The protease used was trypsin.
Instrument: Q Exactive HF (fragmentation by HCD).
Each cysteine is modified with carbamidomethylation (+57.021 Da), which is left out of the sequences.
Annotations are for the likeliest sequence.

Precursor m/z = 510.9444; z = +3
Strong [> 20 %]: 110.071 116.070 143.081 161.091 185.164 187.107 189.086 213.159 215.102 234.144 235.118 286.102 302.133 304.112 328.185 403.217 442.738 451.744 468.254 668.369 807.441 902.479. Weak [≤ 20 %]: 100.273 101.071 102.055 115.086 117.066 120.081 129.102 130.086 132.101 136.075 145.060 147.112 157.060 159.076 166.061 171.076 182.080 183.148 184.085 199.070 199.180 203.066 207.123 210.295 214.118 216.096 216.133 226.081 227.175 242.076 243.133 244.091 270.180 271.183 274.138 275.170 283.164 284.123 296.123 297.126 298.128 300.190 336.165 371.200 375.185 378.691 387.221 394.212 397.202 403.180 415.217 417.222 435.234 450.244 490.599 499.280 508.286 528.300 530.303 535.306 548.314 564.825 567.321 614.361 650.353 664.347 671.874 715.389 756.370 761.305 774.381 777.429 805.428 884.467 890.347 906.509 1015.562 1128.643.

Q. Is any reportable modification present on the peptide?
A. None to report.

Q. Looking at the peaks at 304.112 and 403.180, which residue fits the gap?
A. Delta = 99.068; match: valine (V) (residue mass 99.068).

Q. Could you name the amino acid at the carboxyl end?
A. K (lysine).

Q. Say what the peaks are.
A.
  110.071 immonium H
  129.102 y1-H2O
  130.086 y1-NH3
  147.112 y1
  161.091 a2
  171.076 b2-H2O
  185.164 int(VI-CO)
  187.107 int(DV-CO)
  189.086 b2
  199.180 int(IL-CO)
  203.066 int(SD)
  207.123 int(PH-CO)
  213.159 int(VI)
  215.102 int(DV)
  216.133 y2-H2O
  227.175 int(IL)
  234.144 y2
  235.118 int(PH)
  284.123 int(SDV-H2O)
  286.102 b3-H2O
  302.133 int(SDV)
  304.112 b3
  328.185 int(DVI)
  336.165 int(PHT)
  371.200 y3
  375.185 a4
  394.212 y7-H2O²⁺
  403.180 b4
  403.217 y7²⁺
  415.217 int(SDVI)
  435.234 int(PHTV)
  442.738 y8-H2O²⁺
  450.244 y4-H2O
  451.744 y8²⁺
  468.254 y4
  499.280 y9-H2O²⁺
  508.286 y9²⁺
  564.825 y10²⁺
  567.321 y5
  614.361 y11²⁺
  650.353 y6-H2O
  668.369 y6
  671.874 y12²⁺
  715.389 y13²⁺
  805.428 y7
  884.467 y8-H2O
  902.479 y8
  1015.562 y9
  1128.643 y10

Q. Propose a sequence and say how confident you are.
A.
  TSDVILPHTVPHSK (secure, 99%)

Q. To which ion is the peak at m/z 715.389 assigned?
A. The ion at m/z 715.389 is y13²⁺, corresponding to the last 13 residues (SDVILPHTVPHSK), charge 2+.